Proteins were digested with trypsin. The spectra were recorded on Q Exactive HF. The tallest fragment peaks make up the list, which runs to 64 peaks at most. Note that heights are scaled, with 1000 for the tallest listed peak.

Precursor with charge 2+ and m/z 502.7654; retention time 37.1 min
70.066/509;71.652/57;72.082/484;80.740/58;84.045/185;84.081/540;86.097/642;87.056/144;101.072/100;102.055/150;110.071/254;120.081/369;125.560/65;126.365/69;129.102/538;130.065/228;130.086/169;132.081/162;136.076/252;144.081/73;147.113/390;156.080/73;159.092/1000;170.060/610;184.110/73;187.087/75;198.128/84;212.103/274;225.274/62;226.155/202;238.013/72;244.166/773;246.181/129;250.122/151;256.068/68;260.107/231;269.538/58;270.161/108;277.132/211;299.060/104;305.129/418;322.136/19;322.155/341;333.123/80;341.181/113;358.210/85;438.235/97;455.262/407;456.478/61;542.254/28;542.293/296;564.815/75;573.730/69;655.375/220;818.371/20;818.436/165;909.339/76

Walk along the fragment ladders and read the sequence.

Given a precursor m/z of 502.7654 and a charge of 2+, the neutral mass equals 1003.516 Da.

The y series goes from the C-terminus, and its starting value is water plus a proton (19.018):
y1 147.113: +128.095 = K
y2 244.166: +97.053 = P
y3 358.210: +114.044 = N
y4 455.262: +97.052 = P
y5 542.293: +87.031 = S
y6 655.375: +113.082 = L/I
y7 818.436: +163.061 = Y
End of the y ladder to MH+: 186.09 = W

Peptide: WYISPNPK | calculated mass: 1003.513 Da. The ladders do not distinguish L from I.

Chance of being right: 99%
Marked peaks: 70.066 -> Imm-P | 84.081 -> Imm-K-NH3 | 86.097 -> Imm-L/I | 87.056 -> Imm-N | 129.102 -> y1-H2O | 130.086 -> y1-NH3 | 136.076 -> Imm-Y | 147.113 -> y1 | 159.092 -> Imm-W | 184.110 -> internal-PN-CO | 212.103 -> internal-PN | 226.155 -> y2-H2O | 244.166 -> y2 | 322.155 -> a2 | 341.181 -> y3-NH3 | 358.210 -> y3 | 438.235 -> y4-NH3 | 455.262 -> y4 | 542.293 -> y5 | 655.375 -> y6 | 818.436 -> y7